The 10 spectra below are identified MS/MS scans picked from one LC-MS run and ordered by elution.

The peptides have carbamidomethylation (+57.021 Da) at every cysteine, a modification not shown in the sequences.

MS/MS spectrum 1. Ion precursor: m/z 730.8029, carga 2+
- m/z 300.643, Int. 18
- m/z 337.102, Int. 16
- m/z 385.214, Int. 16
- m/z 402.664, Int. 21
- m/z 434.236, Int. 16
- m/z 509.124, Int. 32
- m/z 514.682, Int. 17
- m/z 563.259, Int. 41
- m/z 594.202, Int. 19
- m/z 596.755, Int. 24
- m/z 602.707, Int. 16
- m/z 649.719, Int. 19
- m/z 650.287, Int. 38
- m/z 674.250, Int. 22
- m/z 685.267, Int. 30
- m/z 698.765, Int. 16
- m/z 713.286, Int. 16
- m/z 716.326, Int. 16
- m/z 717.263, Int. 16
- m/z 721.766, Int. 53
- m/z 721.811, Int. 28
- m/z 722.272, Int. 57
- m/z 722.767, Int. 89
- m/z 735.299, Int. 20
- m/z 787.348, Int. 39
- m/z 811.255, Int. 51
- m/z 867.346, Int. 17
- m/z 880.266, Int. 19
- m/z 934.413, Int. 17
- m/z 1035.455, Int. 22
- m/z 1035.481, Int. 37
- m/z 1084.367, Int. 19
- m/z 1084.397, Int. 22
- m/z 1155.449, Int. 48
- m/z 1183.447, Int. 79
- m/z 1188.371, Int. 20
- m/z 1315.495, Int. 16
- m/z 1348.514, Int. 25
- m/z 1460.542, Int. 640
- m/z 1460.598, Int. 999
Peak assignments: 434.236 (y4) | 721.811 (p-18(2+)) | 867.346 (b6) | 1084.397 (b8) | 1155.449 (a9) | 1183.447 (b9) | 1460.598 (p)
Best candidate: RECEEYCGVMK [high]
Calculated mass: 1459.5894 Da
Intensity explained: 44%
Cleavages seen: 4 of 10

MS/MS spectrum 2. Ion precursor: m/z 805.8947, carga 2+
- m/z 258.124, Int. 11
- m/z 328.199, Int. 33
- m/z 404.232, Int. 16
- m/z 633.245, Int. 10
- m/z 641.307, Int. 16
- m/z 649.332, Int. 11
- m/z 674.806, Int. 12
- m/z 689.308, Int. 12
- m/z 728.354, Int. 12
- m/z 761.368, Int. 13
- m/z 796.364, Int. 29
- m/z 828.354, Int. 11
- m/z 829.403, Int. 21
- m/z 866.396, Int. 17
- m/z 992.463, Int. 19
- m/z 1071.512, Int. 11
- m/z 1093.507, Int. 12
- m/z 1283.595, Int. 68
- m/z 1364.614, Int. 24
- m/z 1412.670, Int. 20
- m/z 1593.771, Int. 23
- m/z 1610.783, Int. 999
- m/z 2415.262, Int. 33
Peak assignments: 328.199 (b4) | 404.232 (y3) | 728.354 (b8) | 829.403 (b9) | 866.396 (y7-17) | 992.463 (b10) | 1071.512 (y9) | 1093.507 (b11) | 1283.595 (y11) | 1610.783 (p)
Best candidate: KGAAPDSTTYTNWAK [high]
Calculated mass: 1609.7736 Da
Intensity explained: 84%
Cleavages seen: 7 of 14

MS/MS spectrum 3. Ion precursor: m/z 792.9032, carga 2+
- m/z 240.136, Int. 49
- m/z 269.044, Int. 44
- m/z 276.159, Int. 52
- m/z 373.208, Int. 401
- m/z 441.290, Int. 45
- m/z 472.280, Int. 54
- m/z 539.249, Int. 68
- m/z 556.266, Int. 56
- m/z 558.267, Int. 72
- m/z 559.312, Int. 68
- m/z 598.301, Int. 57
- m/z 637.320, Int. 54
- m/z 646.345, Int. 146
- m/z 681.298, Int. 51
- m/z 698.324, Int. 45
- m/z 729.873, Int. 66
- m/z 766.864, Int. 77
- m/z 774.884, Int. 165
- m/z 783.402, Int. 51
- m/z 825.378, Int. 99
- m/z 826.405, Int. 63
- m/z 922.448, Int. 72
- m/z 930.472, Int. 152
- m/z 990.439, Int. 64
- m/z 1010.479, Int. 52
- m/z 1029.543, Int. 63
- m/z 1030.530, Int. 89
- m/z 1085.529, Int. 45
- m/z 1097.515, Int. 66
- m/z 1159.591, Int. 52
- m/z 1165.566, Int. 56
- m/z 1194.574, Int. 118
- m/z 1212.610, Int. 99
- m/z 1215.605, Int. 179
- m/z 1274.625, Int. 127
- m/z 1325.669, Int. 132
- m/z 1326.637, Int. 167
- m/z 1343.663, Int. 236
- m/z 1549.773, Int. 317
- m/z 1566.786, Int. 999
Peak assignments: 276.159 (y2) | 373.208 (y3) | 472.280 (y4) | 539.249 (b5-17) | 559.312 (y5) | 598.301 (b11-17(2+)) | 646.345 (y6) | 783.402 (y7) | 922.448 (b8-17) | 930.472 (y8) | 1029.543 (y9) | 1212.610 (b11) | 1215.605 (y11) | 1325.669 (y12-18) | 1326.637 (y12-17) | 1343.663 (y12)
Best candidate: QLQGEVFHSSVPEK [very high]
Calculated mass: 1583.7944 Da
Intensity explained: 41%
Cleavages seen: 10 of 13

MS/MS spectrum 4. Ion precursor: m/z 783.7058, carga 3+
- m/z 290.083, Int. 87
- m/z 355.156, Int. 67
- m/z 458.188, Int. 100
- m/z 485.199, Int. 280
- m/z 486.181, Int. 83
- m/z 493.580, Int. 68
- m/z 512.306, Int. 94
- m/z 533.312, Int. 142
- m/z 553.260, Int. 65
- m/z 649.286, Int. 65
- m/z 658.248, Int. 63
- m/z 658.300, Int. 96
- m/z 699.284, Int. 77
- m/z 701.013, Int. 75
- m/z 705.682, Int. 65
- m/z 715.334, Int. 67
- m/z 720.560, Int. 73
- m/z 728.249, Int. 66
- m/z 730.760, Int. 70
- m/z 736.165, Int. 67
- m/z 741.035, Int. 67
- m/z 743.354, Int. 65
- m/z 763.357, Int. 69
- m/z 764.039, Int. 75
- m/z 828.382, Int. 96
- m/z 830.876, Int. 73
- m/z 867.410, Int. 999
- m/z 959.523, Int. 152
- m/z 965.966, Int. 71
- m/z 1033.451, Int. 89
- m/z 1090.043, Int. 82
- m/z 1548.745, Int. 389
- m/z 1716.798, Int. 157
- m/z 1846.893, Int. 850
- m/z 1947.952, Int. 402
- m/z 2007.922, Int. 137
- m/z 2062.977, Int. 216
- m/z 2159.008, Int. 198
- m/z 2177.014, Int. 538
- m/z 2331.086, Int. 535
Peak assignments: 485.199 (b5-18) | 486.181 (b5-17) | 533.312 (y4) | 867.410 (y15(2+)) | 959.523 (y8) | 965.966 (y17-17(2+)) | 1548.745 (y13) | 1716.798 (y15-17) | 1846.893 (y16) | 1947.952 (y17) | 2159.008 (y19-18) | 2177.014 (y19)
Best candidate: ATDNTIGQCEGDKPETVLICK [high]
Calculated mass: 2348.0988 Da
Intensity explained: 61%
Cleavages seen: 7 of 20

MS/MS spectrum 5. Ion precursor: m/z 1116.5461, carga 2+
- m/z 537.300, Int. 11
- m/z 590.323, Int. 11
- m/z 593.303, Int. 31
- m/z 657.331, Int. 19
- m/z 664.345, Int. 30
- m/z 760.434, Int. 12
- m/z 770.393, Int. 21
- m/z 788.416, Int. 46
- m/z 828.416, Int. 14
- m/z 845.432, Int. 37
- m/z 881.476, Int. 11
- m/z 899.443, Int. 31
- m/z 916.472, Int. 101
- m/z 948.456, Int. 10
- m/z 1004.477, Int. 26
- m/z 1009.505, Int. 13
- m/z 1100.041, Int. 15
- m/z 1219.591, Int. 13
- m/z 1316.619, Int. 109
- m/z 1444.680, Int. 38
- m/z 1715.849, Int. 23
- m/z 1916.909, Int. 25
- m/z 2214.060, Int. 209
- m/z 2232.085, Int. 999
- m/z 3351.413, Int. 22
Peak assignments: 593.303 (y5) | 664.345 (y6) | 788.416 (b8) | 828.416 (b9-17) | 845.432 (b9) | 899.443 (b10-17) | 916.472 (b10) | 1004.477 (y10) | 1316.619 (y13) | 1444.680 (y15) | 1715.849 (y18) | 1916.909 (y20) | 2232.085 (p)
Best candidate: LTTSNTGLGAPTNGPADAGPYTR [high]
Calculated mass: 2231.0818 Da
Intensity explained: 80%
Cleavages seen: 8 of 22

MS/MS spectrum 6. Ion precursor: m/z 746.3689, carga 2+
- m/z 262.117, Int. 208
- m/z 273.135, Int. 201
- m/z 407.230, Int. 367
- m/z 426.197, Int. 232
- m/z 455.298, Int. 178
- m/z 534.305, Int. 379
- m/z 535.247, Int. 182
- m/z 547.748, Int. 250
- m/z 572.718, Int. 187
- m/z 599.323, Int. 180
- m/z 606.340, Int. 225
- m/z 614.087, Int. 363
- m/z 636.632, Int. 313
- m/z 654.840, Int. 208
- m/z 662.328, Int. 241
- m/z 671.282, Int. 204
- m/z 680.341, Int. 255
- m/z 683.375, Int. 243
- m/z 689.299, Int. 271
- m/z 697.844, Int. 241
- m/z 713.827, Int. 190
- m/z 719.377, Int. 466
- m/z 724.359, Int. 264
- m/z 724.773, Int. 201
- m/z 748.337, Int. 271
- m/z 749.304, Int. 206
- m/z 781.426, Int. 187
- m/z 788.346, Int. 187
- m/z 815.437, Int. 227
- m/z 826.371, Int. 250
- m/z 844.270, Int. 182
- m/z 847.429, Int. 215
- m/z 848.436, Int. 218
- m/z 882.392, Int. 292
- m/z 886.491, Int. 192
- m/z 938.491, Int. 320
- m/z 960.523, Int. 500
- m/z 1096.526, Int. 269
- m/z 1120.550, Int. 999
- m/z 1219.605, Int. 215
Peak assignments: 680.341 (y12-18(2+)) | 719.377 (y6) | 847.429 (y7) | 848.436 (y7+i) | 960.523 (y8) | 1120.550 (y9) | 1219.605 (y10)
Best candidate: GGGTVCLQDATVWK [high]
Calculated mass: 1490.7188 Da
Intensity explained: 27%
Cleavages seen: 5 of 13

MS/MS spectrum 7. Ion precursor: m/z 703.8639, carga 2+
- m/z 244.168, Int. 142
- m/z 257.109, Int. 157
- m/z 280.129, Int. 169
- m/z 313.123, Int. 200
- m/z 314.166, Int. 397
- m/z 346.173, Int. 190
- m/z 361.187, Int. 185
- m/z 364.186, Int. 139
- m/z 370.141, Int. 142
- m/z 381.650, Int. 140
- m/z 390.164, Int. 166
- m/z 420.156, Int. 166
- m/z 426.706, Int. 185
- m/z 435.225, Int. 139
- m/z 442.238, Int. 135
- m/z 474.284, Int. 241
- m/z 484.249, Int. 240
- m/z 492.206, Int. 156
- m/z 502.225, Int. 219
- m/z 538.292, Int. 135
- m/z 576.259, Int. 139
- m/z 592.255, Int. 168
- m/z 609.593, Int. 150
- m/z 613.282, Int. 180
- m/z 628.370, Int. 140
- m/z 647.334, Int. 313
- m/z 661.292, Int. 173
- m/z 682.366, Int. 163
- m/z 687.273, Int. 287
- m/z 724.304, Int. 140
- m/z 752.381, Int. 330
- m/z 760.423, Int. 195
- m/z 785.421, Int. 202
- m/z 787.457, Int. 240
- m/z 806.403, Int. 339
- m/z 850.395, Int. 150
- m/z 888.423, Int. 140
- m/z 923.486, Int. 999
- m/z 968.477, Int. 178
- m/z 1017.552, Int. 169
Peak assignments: 244.168 (y2) | 390.164 (b3) | 628.370 (y6) | 647.334 (y11(2+)) | 850.395 (b7) | 1017.552 (y9)
Best candidate: IEM[Oxidation]ELFADVVPK [high]
Calculated mass: 1405.7163 Da
Intensity explained: 13%
Cleavages seen: 5 of 11

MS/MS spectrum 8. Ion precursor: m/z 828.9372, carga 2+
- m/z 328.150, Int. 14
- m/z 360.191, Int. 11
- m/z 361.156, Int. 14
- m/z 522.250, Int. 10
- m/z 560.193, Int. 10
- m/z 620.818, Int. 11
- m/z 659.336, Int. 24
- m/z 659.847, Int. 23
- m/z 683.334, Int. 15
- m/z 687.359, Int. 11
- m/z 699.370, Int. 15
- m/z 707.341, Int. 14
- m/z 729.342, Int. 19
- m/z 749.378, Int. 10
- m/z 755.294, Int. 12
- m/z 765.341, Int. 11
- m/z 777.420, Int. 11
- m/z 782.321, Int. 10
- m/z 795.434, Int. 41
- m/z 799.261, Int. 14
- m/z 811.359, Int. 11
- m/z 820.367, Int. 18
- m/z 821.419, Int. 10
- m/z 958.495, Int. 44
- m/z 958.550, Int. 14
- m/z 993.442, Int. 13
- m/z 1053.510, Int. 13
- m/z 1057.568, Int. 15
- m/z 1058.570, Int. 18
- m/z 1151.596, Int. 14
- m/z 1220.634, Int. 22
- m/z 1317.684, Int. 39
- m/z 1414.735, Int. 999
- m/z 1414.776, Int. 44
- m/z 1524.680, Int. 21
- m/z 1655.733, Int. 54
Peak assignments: 360.191 (int. PYV) | 659.336 (y11(2+)) | 699.370 (b6) | 707.341 (int. PPYVYS) | 777.420 (y7-18) | 795.434 (y7) | 958.495 (y8) | 1057.568 (y9) | 1058.570 (y9+i) | 1220.634 (y10) | 1317.684 (y11) | 1414.735 (y12)
Best candidate: LEPPYVYSTVIGYR [high]
Calculated mass: 1655.8559 Da
Intensity explained: 76%
Cleavages seen: 6 of 13

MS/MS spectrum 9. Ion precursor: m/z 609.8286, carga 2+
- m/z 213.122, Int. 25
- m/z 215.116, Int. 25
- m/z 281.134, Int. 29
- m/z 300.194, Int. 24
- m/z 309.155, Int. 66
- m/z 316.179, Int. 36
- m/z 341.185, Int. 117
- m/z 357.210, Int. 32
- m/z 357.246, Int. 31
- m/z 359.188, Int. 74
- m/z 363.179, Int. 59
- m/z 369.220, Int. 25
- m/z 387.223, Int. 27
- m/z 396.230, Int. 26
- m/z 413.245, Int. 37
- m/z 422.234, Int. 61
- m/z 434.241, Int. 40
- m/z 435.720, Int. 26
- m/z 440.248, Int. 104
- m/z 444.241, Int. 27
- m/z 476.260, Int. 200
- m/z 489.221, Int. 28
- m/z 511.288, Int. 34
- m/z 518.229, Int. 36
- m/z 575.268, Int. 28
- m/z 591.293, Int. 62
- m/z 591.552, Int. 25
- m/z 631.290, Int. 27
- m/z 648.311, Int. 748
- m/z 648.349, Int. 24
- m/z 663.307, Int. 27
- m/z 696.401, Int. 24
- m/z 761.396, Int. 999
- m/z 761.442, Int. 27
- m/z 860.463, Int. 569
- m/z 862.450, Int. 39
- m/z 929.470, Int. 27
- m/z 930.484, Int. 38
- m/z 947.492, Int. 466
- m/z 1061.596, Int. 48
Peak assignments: 215.116 (y2-17) | 341.185 (b4-18) | 357.210 (int. SVLG) | 359.188 (b4) | 363.179 (y3) | 387.223 (int. SLSV) | 440.248 (b5-18) | 476.260 (y4) | 591.293 (y5) | 631.290 (y6-17) | 648.311 (y6) | 761.396 (y7) | 860.463 (y8) | 947.492 (y9)
Best candidate: ASLSVLGDLMGR [very high]
Calculated mass: 1217.6438 Da
Intensity explained: 80%
Cleavages seen: 7 of 11

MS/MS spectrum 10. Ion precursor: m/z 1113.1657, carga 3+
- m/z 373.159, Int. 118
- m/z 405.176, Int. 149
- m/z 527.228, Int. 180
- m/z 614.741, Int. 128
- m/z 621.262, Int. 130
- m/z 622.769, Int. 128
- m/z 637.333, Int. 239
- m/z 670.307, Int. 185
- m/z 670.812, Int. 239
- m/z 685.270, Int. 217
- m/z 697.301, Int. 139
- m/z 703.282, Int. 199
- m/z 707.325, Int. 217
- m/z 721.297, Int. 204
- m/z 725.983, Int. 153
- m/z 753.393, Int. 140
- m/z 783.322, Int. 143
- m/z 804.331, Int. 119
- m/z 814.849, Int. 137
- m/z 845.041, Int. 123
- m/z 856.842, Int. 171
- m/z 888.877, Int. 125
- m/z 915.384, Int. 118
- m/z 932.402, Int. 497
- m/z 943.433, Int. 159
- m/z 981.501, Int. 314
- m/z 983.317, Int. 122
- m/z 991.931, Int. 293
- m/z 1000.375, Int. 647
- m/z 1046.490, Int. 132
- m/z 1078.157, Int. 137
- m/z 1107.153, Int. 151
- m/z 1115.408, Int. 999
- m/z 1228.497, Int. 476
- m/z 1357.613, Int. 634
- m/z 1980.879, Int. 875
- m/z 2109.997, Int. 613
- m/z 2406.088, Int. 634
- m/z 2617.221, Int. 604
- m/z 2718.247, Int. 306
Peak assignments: 405.176 (y3) | 527.228 (int. PQWD) | 614.741 (y10(2+)) | 637.333 (int. PNPQSL) | 703.282 (b6-18) | 721.297 (b6) | 753.393 (int. PQWDLL) | 783.322 (y6) | 915.384 (b8-17) | 932.402 (b8) | 1000.375 (y8) | 1107.153 (p-18(3+)) | 1115.408 (y9) | 1228.497 (y10) | 1357.613 (b12) | 1980.879 (y16) | 2109.997 (b18) | 2406.088 (y20) | 2617.221 (y22) | 2718.247 (y23)
Best candidate: CWATTTPNPQSLPQWDLLIDGCSYQDDR [high]
Calculated mass: 3336.4816 Da
Intensity explained: 70%
Cleavages seen: 9 of 27

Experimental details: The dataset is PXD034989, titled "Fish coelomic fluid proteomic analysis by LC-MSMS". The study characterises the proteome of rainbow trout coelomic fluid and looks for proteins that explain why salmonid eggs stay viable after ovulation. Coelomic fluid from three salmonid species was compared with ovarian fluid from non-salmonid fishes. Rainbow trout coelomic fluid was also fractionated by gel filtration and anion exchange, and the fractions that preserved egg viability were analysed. Enzyme used for proteolysis: trypsin. Mass spectrometer: timsTOF Pro.